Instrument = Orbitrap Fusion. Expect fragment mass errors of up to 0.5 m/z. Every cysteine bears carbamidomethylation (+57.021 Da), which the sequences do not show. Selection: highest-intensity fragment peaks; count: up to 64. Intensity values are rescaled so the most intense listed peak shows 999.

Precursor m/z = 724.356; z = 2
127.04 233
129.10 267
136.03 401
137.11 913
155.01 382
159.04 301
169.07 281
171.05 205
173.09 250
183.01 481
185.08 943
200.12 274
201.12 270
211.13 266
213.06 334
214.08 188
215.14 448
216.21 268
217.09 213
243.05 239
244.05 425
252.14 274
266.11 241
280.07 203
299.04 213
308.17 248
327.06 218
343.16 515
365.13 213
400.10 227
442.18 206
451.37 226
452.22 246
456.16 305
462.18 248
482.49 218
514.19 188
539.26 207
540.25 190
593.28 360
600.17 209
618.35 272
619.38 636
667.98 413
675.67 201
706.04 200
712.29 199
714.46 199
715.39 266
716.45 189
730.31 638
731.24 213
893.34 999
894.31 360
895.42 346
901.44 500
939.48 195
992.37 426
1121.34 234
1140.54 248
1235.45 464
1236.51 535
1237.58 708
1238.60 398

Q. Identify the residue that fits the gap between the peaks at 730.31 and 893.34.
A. Observed 163.03, residue mass 163.06, matched to tyrosine (Y).

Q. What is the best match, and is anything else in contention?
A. LVNEVYHMYNR(+10.01)
Confidence in the match: confident

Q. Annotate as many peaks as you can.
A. y2 at 299.04, y3 at 462.18, y4 at 593.28, y5 at 730.31, y6 at 893.34, y7 at 992.37, y8 at 1121.34, y9 at 1235.45, y9²⁺ at 618.35, y10²⁺ at 667.98, b2 at 213.06, b3 at 327.06, b4 at 456.16, y5-H2O at 712.29, y1 or a2 at 185.08, precursor-H2O²⁺ at 715.39, immonium Y at 136.03, y5+i at 731.24, y6+i at 894.31

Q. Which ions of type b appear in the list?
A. b2, b3 and b4.

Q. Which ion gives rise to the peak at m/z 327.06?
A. The m/z 327.06 peak is b3, meaning the first 3 residues (LVN), charge 1+.

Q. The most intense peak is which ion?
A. Assignment for m/z 893.34: y6, i.e. the last 6 residues (YHMYNR), charge 1+.